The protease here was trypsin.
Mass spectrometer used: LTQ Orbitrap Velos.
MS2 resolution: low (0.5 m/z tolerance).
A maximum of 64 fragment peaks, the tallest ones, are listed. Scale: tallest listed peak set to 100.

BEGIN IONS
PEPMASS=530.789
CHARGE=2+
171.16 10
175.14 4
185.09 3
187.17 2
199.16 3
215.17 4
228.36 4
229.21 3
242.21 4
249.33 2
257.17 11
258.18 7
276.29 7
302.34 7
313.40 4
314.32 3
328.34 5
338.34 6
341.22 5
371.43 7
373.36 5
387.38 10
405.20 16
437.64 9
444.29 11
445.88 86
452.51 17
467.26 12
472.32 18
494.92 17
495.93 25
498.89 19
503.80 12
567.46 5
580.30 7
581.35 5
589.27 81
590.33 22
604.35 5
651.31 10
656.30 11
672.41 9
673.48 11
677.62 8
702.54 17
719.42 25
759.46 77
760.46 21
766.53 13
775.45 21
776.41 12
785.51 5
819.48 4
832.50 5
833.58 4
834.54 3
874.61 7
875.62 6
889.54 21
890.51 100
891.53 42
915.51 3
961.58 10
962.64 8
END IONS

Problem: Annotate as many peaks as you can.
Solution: 171.16 b2 | 276.29 y2 | 341.22 b4-H2O | 405.20 y3 | 444.29 a5 | 445.88 y8^2 | 472.32 b5 | 589.27 y5 | 590.33 y5 isotope | 656.30 b7 | 702.54 y6 | 759.46 y7 | 760.46 y7 isotope | 785.51 b8 | 890.51 y8 | 891.53 y8 isotope | 961.58 y9

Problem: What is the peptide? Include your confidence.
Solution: VAMGLAIEEK, 99%

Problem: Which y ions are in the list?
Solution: y2, y3, y5, y6, y7, y8 and y9.